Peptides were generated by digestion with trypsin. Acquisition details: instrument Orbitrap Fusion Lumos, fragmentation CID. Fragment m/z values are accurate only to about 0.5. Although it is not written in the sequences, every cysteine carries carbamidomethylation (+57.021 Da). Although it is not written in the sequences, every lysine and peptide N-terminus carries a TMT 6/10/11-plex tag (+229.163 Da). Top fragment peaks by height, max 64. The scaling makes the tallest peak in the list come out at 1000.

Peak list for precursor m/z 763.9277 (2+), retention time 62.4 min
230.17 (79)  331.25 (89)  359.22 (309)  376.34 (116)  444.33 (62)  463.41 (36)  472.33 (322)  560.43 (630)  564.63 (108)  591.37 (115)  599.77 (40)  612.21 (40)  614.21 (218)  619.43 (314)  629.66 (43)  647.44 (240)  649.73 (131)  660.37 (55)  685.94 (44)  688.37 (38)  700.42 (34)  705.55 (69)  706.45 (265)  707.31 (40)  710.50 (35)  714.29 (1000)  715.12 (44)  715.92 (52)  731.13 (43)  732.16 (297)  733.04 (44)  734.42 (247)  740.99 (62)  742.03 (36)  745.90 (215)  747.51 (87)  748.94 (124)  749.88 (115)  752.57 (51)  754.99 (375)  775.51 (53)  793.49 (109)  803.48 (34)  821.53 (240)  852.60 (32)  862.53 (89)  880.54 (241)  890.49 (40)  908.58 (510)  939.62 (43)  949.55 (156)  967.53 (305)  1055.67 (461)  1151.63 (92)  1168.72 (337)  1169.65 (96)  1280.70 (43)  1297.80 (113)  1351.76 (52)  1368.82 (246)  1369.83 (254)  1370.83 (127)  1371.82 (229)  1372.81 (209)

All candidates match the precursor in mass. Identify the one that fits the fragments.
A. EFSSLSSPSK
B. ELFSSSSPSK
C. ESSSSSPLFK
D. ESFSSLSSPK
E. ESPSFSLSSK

The answer is ELFSSSSPSK, option B. The b and y ion matches total 11 for A, 17 for B, 6 for C, 8 for D and 5 for E.

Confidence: 0.99
Peak annotations: y1+ (376.34), y2+ (463.41), y3+ (560.43), y4+ (647.44), y5+ (734.42), y6+ (821.53), y7+ (908.58), y8+ (1055.67), y9+ (1168.72), b1+ (359.22), b2+ (472.33), b3+ (619.43), b4+ (706.45), b5+ (793.49), b6+ (880.54), b7+ (967.53), b9+ (1151.63), y6-H2O+ (803.48), y7-H2O+ (890.49), b4-H2O+ (688.37), b5-H2O+ (775.51), b6-H2O+ (862.53), b7-H2O+ (949.55), a1+ (331.25), a2+ (444.33), a3+ (591.37), a6+ (852.60), a7+ (939.62), precursor-H2O++ (754.99), b4+ 13C (707.31), y9+ 13C (1169.65)